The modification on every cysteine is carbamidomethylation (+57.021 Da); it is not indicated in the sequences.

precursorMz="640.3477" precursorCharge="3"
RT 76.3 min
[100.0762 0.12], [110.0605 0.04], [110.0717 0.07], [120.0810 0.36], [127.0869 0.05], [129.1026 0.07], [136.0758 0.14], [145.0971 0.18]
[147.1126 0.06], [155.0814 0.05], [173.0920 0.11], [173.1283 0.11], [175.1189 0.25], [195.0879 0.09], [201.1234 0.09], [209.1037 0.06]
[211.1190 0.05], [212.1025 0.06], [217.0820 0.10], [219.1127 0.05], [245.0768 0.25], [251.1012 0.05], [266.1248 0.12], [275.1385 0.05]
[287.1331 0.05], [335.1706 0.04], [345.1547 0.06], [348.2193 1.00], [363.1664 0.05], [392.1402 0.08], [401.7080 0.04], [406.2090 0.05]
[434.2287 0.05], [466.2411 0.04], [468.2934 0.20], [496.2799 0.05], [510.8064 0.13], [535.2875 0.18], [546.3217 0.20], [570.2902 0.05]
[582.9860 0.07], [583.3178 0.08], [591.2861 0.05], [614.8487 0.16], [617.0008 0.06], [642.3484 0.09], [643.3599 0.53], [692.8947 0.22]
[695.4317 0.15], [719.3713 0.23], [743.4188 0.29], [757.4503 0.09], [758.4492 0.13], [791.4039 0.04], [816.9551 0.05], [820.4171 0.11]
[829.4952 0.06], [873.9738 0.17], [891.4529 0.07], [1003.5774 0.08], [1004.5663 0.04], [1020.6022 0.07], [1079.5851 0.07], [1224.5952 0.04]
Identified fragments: 175.1189 -> y1 | 468.2934 -> y4 | 695.4317 -> y6 | 348.2193 -> y6^2+ | 1020.6022 -> y9 | 510.8064 -> y9^2+ | 546.3217 -> y10^2+ | 614.8487 -> y11^2+ | 643.3599 -> y12^2+ | 692.8947 -> y13^2+ | 743.4188 -> y14^2+ | 816.9551 -> y15^2+ | 873.9738 -> y17^2+ | 582.9860 -> y17^3+ | 173.0920 -> b2 | 287.1331 -> b4 | 1224.5952 -> b13 | 1003.5774 -> y9-NH3 | 155.0814 -> b2-H2O | 212.1025 -> b3-H2O | 145.0971 -> a2 | 173.1283 -> int. TV-CO | 195.0879 -> int. GH | 201.1234 -> int. TV | 209.1037 -> int. HA | 266.1248 -> int. GHA | 363.1664 -> int. TGGF | 110.0717 -> imm. H | 120.0810 -> imm. F | 583.3178 -> y17^3+ iso1
Call: ATGGFTVGHAPLDARPPVR, probability 99%
Chemical formula: C85H135N27O24 | Precursor mass error: +2.1 ppm | Share of listed intensity explained: 65% | Bond coverage: 11 of 18 | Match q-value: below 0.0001 | Precursor neutral mass: 1918.021 Da | Stretches of unproven order: A1-T2, P11-D13, A14-R15, P16-V18

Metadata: Species: Chlamydomonas reinhardtii. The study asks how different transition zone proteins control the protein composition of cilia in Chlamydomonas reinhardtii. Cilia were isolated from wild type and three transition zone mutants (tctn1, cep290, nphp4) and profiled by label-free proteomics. Recorded for this sample: strain: 21gr (CC-1690, mt+); genotype: wild type; material: cilia. Proteolysis was carried out with trypsin. Run on Q Exactive HF, fragmented with HCD.